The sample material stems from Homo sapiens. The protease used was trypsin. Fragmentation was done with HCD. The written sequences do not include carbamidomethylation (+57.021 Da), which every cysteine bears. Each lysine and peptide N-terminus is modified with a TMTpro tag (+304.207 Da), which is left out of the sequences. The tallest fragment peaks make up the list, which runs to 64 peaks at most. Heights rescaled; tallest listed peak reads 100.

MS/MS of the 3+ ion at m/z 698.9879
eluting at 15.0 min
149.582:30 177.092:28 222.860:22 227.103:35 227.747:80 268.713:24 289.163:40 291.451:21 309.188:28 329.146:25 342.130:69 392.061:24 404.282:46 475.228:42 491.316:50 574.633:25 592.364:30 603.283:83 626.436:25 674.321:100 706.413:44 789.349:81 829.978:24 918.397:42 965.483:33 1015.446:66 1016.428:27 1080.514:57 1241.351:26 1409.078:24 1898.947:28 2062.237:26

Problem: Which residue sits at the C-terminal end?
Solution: Arginine, R.

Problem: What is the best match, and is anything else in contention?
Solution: VSTNGSDDPEDAGAGENR
Certainty: 99%

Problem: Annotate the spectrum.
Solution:
289.163  y2
475.228  y4
603.283  y6
674.321  y7
789.349  y8
918.397  y9
1015.446  y10
404.282  b1
491.316  b2
592.364  b3
706.413  b4
965.483  b7
1080.514  b8
329.146  y7-NH3^2
227.103  PE internal
342.130  DPE internal

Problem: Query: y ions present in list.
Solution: y2, y4, y6, y7, y8, y9 and y10.

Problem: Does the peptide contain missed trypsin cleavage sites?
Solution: No, none.